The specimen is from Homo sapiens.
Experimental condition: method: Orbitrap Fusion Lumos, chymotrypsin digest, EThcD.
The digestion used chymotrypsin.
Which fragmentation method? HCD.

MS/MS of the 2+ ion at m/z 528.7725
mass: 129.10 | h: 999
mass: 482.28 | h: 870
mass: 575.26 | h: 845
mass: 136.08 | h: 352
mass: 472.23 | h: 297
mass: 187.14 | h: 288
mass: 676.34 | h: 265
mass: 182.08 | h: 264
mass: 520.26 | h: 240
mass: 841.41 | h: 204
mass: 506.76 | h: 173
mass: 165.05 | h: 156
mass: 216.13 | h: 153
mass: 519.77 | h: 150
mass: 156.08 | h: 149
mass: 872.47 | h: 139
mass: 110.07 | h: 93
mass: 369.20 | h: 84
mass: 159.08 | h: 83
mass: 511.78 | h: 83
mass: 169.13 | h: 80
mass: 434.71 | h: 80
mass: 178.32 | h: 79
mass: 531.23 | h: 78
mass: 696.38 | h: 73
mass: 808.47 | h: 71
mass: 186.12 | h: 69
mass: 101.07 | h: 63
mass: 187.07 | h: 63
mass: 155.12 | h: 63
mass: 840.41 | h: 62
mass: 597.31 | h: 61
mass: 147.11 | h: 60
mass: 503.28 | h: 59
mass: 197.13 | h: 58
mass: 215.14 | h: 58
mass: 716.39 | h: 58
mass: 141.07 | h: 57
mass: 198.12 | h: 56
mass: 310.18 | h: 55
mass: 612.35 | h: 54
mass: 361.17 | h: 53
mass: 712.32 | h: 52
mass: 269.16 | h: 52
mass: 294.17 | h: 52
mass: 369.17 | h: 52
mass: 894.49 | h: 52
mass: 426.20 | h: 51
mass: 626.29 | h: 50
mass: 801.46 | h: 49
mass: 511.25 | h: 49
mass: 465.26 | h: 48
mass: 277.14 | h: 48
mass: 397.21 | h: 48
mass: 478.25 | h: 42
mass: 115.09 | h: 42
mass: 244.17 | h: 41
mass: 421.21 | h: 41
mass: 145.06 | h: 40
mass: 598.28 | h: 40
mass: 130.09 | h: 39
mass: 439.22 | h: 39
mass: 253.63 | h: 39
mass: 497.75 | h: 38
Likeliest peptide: TCRVDHRGL (50%); else TCRVDHRGI (50%)
Measured neutral mass: 1055.530 Da
Fragment annotation, assuming the first: 110.07 (Imm-H) | 361.17 (b3) | 426.20 (b7-17^2) | 434.71 (b7^2) | 465.26 (y4-17) | 478.25 (y8^2) | 482.28 (y4) | 519.77 (precursor-18^2) | 520.26 (precursor-17^2) | 575.26 (b5) | 597.31 (y5) | 696.38 (y6) | 712.32 (b6)